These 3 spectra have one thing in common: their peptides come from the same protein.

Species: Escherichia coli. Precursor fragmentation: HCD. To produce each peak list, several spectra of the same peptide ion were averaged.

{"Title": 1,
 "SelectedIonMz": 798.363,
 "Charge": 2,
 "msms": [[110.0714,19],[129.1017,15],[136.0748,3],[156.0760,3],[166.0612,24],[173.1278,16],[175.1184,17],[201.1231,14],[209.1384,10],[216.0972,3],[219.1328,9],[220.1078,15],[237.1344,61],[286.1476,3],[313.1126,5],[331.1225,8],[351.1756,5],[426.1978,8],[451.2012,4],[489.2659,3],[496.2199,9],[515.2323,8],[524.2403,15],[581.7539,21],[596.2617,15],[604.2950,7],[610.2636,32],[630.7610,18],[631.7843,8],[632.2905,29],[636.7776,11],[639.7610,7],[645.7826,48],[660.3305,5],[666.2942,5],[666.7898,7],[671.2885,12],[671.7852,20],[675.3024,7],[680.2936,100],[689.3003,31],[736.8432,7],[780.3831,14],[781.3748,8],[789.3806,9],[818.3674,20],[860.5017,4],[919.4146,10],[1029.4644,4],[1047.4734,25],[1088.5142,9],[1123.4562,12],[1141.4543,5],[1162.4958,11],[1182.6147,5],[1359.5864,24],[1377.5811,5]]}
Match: VHNSGHWTQN[+0.9840]GASIS [almost certain, 99%]
Labelled peaks:
110.0714  immonium H
201.1231  y2-H2O
209.1384  a2
216.0972  internal-GAS
219.1328  y2
237.1344  b2
331.1225  internal-N[+0.9840]GAS
351.1756  b3
451.2012  b8-H2O^2+
515.2323  b9-H2O^2+
524.2403  b9^2+
581.7539  b10^2+
604.2950  a6
610.2636  b11^2+
632.2905  b6
636.7776  b12-H2O^2+
645.7826  b12^2+
671.2885  y13-H2O^2+
671.7852  y13-NH3^2+
680.2936  y13^2+
689.3003  b13^2+
736.8432  b14-H2O^2+
818.3674  b7
919.4146  b8
1029.4644  b9-H2O
1047.4734  b9
1162.4958  b10
1359.5864  y13
1377.5811  b13

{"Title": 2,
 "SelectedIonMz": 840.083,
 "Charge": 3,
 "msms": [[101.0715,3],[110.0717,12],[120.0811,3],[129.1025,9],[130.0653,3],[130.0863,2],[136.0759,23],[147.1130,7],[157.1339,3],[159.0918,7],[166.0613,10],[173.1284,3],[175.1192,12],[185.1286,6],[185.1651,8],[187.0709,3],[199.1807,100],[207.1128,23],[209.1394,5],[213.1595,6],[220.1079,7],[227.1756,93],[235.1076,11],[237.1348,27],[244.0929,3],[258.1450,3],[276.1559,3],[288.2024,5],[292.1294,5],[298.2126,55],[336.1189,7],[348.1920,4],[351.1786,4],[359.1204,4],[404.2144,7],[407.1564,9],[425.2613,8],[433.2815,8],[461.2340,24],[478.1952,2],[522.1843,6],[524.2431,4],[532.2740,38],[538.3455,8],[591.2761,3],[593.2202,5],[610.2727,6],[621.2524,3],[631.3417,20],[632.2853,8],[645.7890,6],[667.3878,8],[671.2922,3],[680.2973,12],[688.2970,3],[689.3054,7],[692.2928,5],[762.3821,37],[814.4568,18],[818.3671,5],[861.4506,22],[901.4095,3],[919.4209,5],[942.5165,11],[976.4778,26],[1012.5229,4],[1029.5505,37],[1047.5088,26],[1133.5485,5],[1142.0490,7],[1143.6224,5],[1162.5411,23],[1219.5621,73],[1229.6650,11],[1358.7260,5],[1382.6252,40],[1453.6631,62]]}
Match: VHNSGHWTQNGASISQFELHLR [almost certain, 99%]
Labelled peaks:
101.0715  immonium Q
110.0717  immonium H
120.0811  immonium F
159.0918  immonium W
175.1192  y1
209.1394  a2
237.1348  b2
288.2024  y2
351.1786  b3
425.2613  y3
524.2431  b9^2+
538.3455  y4
632.2853  b6
667.3878  y5
680.2973  b13-NH3^2+
814.4568  y6
818.3671  b7
901.4095  b8-H2O
919.4209  b8
942.5165  y7
1012.5229  y17^2+
1029.5505  y8
1229.6650  y10

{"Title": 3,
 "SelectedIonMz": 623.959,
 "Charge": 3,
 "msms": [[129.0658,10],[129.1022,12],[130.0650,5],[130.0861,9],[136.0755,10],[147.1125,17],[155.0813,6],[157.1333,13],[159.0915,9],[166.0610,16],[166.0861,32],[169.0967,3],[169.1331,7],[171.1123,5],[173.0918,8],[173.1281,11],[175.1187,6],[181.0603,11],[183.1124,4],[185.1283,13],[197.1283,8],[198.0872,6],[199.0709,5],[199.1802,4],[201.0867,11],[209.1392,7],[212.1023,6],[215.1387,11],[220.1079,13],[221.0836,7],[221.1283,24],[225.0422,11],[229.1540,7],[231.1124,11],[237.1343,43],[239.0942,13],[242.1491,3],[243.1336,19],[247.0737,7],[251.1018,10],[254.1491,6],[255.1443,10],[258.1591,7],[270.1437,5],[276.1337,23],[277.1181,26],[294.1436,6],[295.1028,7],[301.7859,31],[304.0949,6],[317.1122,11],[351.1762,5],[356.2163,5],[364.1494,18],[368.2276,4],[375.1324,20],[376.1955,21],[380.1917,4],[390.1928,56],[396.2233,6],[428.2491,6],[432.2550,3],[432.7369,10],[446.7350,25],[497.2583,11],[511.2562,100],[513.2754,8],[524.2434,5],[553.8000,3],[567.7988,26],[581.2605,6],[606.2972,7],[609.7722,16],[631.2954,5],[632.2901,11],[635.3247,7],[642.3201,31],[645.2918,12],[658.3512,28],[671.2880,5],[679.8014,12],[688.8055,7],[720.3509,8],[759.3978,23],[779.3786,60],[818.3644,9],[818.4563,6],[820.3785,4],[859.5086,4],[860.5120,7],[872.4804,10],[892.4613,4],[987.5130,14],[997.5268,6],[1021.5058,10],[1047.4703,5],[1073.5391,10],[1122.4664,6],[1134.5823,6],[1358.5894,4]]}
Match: VHNSGHWTQNGASISQF [almost certain, 99%]
Labelled peaks:
159.0915  immonium W
166.0861  y1
209.1392  a2
237.1343  b2
276.1337  y2-H2O
277.1181  y2-NH3
294.1436  y2
351.1762  b3
364.1494  y3-NH3
524.2434  b9^2+
581.2605  b10^2+
609.7722  b11^2+
632.2901  b6
645.2918  b12^2+
679.8014  b13-H2O^2+
688.8055  b13^2+
818.3644  b7
1047.4703  b9
1358.5894  b13-H2O

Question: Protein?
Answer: N5-carboxyaminoimidazole ribonucleotide synthase (purK, P09029).

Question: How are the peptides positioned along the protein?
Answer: VHNSGHWTQNGASIS (243-257), VHNSGHWTQNGASISQF (243-259), VHNSGHWTQNGASISQFELHLR (243-264).

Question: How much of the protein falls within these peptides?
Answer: 22 of 355 residues covered (6%).